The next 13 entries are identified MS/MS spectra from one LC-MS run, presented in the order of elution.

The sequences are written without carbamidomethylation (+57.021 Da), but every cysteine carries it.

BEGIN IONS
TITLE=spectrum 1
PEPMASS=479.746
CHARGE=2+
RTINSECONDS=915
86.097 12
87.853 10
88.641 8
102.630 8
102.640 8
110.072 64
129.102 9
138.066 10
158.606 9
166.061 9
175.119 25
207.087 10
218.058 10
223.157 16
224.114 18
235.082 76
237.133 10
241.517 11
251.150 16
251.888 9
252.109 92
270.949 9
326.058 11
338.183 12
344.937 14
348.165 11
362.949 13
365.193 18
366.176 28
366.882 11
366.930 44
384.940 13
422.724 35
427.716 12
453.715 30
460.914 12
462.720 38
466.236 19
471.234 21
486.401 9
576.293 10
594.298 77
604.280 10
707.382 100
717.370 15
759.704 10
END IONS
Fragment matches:
175.119  y1 +R
338.183  y2 +Y
466.236  y3 +Q
594.298  y4 +Q
707.382  y5 +L
422.724  y6++ +H
252.109  b2 +NH
365.193  b3 +L
235.082  b2-NH3
348.165  b3-NH3
604.280  b5-NH3
224.114  a2
471.234  prec-NH3++
223.157  int. HL-CO
251.150  int. HL
86.097  Imm-L/I
110.072  Imm-H
Possible sequences:
- NHLQQYR - secure, 99%
Species: Bacillus atrophaeus
Observed mass: 957.477 Da

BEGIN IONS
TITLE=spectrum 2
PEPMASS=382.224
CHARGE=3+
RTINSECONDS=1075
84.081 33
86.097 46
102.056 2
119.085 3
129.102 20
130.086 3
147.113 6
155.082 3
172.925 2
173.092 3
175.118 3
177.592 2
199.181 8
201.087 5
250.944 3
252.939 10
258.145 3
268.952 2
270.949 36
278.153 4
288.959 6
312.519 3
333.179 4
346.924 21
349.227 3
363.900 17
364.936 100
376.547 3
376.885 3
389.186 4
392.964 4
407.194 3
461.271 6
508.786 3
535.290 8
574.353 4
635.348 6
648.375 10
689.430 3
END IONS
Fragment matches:
147.113  y1 +K
333.179  y3 +EG
461.271  y4 +K
574.353  y5 +I
508.786  y9++
129.102  y1-H2O
130.086  y1-NH3
376.547  prec-NH3+++
84.081  Imm-K-NH3
86.097  Imm-L/I
102.056  Imm-E
376.885  prec-NH3+++ 13C
Possible sequences:
- KAEELIKEGK - secure, 99%
Species: Bacillus atrophaeus
Observed mass: 1143.650 Da

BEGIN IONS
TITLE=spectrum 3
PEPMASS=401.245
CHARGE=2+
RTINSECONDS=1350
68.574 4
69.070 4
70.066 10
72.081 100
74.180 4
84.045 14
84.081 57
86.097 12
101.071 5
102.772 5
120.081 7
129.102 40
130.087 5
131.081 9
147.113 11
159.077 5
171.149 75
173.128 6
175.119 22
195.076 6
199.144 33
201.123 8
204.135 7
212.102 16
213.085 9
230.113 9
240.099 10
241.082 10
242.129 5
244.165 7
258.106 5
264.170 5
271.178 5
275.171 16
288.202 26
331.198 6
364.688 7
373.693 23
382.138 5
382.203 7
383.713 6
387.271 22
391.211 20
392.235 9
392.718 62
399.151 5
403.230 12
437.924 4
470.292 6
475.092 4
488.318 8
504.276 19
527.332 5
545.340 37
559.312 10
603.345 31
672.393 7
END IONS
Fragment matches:
147.113  y1 +K
204.135  y2 +G
275.171  y3 +A
403.230  y5 +GA
504.276  y6 +T
603.345  y7 +V
199.144  b2 +VV
129.102  y1-H2O
130.087  y1-NH3
171.149  a2
392.235  prec-H2O++
212.102  int. TGA-H2O
230.113  int. TGA
72.081  Imm-V
84.081  Imm-K-NH3
Possible sequences:
- VVVTGAAGK - secure, 99%
Species: Bacillus atrophaeus
Observed mass: 800.475 Da

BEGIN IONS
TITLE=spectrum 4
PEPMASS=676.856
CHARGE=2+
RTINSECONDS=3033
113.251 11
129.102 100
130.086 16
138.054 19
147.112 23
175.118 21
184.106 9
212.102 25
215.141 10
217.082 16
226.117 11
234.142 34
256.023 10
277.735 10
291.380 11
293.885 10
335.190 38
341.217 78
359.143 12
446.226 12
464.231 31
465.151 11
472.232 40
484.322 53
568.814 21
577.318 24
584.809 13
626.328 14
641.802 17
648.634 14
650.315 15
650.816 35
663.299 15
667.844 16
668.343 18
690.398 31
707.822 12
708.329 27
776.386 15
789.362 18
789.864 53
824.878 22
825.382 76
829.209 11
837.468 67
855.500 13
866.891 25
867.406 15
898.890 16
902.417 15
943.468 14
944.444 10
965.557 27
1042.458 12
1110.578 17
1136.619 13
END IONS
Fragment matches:
147.112  y1 +K
234.142  y2 +S
335.190  y3 +T
464.231  y4 +E
577.318  y5 +I
690.398  y6 +L
837.468  y7 +F
965.557  y8 +K
1136.619  y10 +GN
568.814  y10++
626.328  y11++ +D
217.082  b2 +TD
663.299  b6
776.386  b7 +L
129.102  y1-H2O
130.086  y1-NH3
446.226  y4-H2O
667.844  prec-H2O++
668.343  prec-NH3++
Possible sequences:
- TDGNKFLIETSK - secure, 99%
Species: Bacillus atrophaeus
Observed mass: 1351.697 Da

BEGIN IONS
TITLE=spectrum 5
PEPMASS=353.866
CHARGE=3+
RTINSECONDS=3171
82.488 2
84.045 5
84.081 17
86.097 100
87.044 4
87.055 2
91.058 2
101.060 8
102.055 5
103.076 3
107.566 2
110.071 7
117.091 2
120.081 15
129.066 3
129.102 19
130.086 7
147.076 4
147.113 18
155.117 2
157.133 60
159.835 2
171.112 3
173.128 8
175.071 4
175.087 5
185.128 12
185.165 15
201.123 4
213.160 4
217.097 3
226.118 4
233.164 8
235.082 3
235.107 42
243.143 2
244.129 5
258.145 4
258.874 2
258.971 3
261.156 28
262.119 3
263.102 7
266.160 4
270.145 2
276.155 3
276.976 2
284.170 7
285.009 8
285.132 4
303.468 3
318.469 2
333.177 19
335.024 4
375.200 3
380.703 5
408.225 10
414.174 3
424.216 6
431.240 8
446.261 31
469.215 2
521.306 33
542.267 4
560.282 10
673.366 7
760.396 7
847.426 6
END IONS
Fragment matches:
147.113  y1 +K
284.170  y2 +H
431.240  y3 +F
560.282  y4 +E
673.366  y5 +L
760.396  y6 +S
380.703  y6++
847.426  y7 +S
424.216  y7++
213.160  b2 +VL
129.102  y1-H2O
130.086  y1-NH3
266.160  y2-H2O
542.267  y4-H2O
185.165  a2
414.174  int. EFH
84.045  Imm-E-H2O
84.081  Imm-K-NH3
86.097  Imm-L/I
102.055  Imm-E
110.071  Imm-H
120.081  Imm-F
Possible sequences:
- VLSSLEFHK - secure, 99%
Species: Bacillus atrophaeus
Observed mass: 1058.576 Da

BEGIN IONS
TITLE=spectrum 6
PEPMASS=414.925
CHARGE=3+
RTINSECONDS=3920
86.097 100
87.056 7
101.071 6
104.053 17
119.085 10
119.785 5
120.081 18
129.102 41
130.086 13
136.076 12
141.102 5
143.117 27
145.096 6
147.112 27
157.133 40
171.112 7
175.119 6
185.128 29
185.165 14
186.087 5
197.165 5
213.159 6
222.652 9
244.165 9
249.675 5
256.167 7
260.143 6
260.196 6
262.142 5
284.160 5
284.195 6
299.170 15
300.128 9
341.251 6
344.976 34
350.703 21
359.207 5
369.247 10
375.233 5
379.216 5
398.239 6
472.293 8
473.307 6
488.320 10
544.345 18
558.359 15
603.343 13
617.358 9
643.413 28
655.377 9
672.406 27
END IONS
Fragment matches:
147.112  y1 +K
260.196  y2 +L
558.359  y5 +GQL
672.406  y6 +N
260.143  b2 +MK
359.207  b3 +V
472.293  b4 +L
129.102  y1-H2O
130.086  y1-NH3
655.377  y6-NH3
299.170  int. GQL
300.128  int. NGQ
341.251  int. KVL
86.097  Imm-L/I
87.056  Imm-N
101.071  Imm-Q
104.053  Imm-M
Possible sequences:
- MKVLVNGQLLK - secure, 99%
Species: Bacillus atrophaeus
Observed mass: 1241.753 Da

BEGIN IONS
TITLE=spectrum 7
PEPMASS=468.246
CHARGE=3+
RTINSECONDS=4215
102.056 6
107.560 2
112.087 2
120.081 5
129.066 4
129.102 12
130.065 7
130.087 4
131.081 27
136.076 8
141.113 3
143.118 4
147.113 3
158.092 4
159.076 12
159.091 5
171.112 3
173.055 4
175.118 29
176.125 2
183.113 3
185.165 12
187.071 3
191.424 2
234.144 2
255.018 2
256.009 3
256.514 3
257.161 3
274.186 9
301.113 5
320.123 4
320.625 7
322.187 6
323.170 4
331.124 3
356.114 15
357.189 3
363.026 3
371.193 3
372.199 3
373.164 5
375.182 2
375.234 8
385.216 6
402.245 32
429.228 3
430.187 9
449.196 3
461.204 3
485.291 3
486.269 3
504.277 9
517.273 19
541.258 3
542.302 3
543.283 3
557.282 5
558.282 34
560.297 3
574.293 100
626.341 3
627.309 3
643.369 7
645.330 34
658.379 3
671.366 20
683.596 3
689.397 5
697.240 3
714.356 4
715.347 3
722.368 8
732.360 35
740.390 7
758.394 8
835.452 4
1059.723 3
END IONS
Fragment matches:
175.118  y1 +R
274.186  y2 +V
402.245  y3 +Q
517.273  y4 +D
574.293  y5 +G
645.330  y6 +A
323.170  y6++
732.360  y7 +S
158.092  b2++ +KW
558.282  b4 +WG
671.366  b5 +I
758.394  b6 +S
257.161  y2-NH3
385.216  y3-NH3
714.356  y7-H2O
541.258  b4-NH3
740.390  b6-H2O
371.193  b6-NH3++
643.369  a5
129.066  int. AG
131.081  int. SA-CO
143.118  int. GI-CO
159.076  int. SA
171.112  int. GI
173.055  int. GD
301.113  int. GDQ
331.124  int. SAGD
357.189  int. WGI
373.164  int. WW
430.187  int. WWG
112.087  Imm-R-NH3
159.091  Imm-W
Possible sequences:
- KWWGISAGDQVR - secure, 99%
Species: Bacillus atrophaeus
Observed mass: 1401.716 Da

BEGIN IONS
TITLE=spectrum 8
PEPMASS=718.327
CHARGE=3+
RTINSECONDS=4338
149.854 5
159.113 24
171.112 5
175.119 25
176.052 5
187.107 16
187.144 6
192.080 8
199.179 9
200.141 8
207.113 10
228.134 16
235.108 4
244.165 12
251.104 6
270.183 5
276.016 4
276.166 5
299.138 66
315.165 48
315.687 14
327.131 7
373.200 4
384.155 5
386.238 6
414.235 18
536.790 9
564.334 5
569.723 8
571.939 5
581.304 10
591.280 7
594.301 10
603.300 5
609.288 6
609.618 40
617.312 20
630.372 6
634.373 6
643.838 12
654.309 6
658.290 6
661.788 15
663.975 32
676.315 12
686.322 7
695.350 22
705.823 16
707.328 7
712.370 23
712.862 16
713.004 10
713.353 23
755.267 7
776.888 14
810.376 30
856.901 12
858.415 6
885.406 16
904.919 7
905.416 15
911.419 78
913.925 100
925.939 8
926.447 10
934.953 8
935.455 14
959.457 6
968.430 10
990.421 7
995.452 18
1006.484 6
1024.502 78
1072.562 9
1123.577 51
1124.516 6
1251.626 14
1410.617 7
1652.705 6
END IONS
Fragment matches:
175.119  y1 +R
630.372  y5
315.687  y5++
373.200  y6++ +D
1072.562  y9 +VVE
536.790  y9++
594.301  y10++ +D
643.838  y11++ +V
712.370  y12++ +H
776.888  y13++ +E
856.901  y14++ +C
885.406  y15++ +G
913.925  y16++ +G
609.618  y16+++
995.452  y17++ +Y
663.975  y17+++
327.131  b2 +YY
384.155  b3 +G
904.919  y16-H2O++
905.416  y16-NH3++
299.138  a2
Possible sequences:
- YYGGCEHVDVVEDIARDR - secure, 99%
Species: Bacillus atrophaeus
Observed mass: 2151.959 Da

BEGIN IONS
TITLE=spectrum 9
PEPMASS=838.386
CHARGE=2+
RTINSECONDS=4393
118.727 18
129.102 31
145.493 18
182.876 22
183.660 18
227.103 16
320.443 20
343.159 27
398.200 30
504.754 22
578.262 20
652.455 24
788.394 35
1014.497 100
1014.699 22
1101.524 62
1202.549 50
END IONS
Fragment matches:
578.262  y5
788.394  y7 +PI
1014.497  y9 +PE
1101.524  y10 +S
1202.549  y11 +T
343.159  b4
129.102  y1-H2O
227.103  int. PE
Possible sequences:
- AGVDMTSPEPIEAACK - probable, 90%
Species: Bacillus atrophaeus
Observed mass: 1674.757 Da

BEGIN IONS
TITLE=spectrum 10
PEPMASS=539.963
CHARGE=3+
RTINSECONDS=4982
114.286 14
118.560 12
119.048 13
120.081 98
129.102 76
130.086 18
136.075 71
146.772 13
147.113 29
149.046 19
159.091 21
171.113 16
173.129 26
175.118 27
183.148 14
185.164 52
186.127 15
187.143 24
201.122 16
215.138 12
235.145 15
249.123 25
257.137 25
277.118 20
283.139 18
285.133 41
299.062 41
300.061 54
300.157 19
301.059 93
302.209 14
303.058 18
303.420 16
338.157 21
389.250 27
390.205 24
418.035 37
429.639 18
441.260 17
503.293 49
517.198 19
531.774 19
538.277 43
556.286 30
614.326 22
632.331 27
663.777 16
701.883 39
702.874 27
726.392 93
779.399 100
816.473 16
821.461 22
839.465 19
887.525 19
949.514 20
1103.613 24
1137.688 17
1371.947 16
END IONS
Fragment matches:
147.113  y1 +K
389.250  y4 +GKG
503.293  y5 +N
632.331  y6 +E
779.399  y7 +F
390.205  y7++
949.514  y9 +GI
285.133  b2 +HF
556.286  b5 +AIS
726.392  b7 +IG
839.465  b8 +I
129.102  y1-H2O
130.086  y1-NH3
614.326  y6-H2O
338.157  b3-H2O
538.277  b5-H2O
821.461  b8-H2O
257.137  a2
171.113  int. IG
173.129  int. IS-CO
201.122  int. IS
249.123  int. FE-CO
277.118  int. FE
120.081  Imm-F
Possible sequences:
- HFAISIGIFENGKGK - secure, 99%
Species: Bacillus atrophaeus
Observed mass: 1616.867 Da

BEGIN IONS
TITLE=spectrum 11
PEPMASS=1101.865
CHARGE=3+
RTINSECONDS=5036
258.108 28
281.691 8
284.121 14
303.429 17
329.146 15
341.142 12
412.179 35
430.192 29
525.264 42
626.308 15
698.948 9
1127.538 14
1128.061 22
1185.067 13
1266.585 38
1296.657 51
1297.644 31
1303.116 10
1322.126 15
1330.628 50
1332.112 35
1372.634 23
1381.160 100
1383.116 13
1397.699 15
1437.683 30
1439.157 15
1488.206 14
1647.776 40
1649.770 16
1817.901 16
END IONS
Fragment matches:
1296.657  y12
1397.699  y13 +T
1647.776  y15 +SY
1817.901  y17 +AV
1127.538  y21++
1185.067  y22++ +D
1266.585  y23++ +Y
1330.628  y25++ +GA
1381.160  y26++ +T
1437.683  y27++ +I
1488.206  y28++ +T
258.108  b3 +GAE
329.146  b4 +A
430.192  b5 +T
1322.126  y25-NH3++
1372.634  y26-NH3++
412.179  b5-H2O
525.264  b6-H2O
626.308  b7-H2O
Possible sequences:
- GAEATITGAYDTTAYAVSYTPTTGGTRVENHK - probable, 90%
Species: Bacillus atrophaeus
Observed mass: 3302.573 Da

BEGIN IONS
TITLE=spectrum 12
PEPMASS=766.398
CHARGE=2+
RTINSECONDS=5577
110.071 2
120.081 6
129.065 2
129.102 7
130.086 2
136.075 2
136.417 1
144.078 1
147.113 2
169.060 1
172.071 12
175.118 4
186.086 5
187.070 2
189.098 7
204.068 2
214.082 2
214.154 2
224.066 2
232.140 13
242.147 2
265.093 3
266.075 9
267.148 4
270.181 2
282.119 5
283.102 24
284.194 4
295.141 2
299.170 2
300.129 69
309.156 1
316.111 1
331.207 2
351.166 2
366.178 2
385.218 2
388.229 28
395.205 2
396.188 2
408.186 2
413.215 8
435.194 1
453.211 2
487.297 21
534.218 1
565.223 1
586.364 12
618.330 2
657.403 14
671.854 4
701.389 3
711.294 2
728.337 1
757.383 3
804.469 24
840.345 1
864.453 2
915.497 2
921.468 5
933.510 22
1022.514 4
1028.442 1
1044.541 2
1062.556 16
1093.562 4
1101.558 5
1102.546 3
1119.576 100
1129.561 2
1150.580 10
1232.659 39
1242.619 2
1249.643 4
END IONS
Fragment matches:
175.118  y1 +R
232.140  y2 +G
331.207  y3 +V
388.229  y4 +G
487.297  y5 +V
586.364  y6 +V
657.403  y7 +A
804.469  y8 +F
933.510  y9 +E
1062.556  y10 +E
1119.576  y11 +G
1232.659  y12 +I
172.071  b2 +NG
300.129  b3 +Q
413.215  b4 +I
915.497  y9-H2O
1044.541  y10-H2O
1101.558  y11-H2O
1102.546  y11-NH3
671.854  y13-H2O++
282.119  b3-H2O
283.102  b3-NH3
395.205  b4-H2O
396.188  b4-NH3
453.211  b5-NH3
711.294  b7-NH3
144.078  a2
385.218  a4
757.383  prec-H2O++
169.060  int. GE-H2O
186.086  int. GQ
187.070  int. GE
214.154  int. QI-CO
242.147  int. QI
270.181  int. AVV
299.170  int. GQI
316.111  int. GEE
120.081  Imm-F
Possible sequences:
- NGQIGEEFAVVGVGR - secure, 99%
Species: Bacillus atrophaeus
Observed mass: 1530.781 Da

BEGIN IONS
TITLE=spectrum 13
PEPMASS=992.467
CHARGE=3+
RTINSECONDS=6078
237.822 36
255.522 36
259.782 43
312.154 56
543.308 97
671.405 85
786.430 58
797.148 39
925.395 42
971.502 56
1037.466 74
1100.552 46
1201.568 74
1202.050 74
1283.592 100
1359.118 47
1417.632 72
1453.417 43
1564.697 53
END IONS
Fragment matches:
543.308  y5
671.405  y6 +K
786.430  y7 +D
971.502  y9 +NA
1100.552  y10 +E
1417.632  y13 +SDD
1564.697  y14 +F
1037.466  b9
1283.592  b11 +FV
312.154  b3-H2O
Possible sequences:
- LSEMNPDHIFVQFSDDENADKPDALK - probable, 90%
Species: Bacillus atrophaeus
Observed mass: 2974.379 Da

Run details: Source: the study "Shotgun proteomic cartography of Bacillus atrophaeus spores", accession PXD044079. Taxon: Bacillus atrophaeus ATCC 9372. Spore proteins briefly migrated on SDS-PAGE, excised as a single band, trypsin digested, and analysed by LC-MS/MS on a Q Exactive HF. Experimental condition: strain: ATCC 9372; material: spores; extract: SDS-PAGE single band, trypsin digest. Digested with trypsin. MS instrument: Q Exactive HF.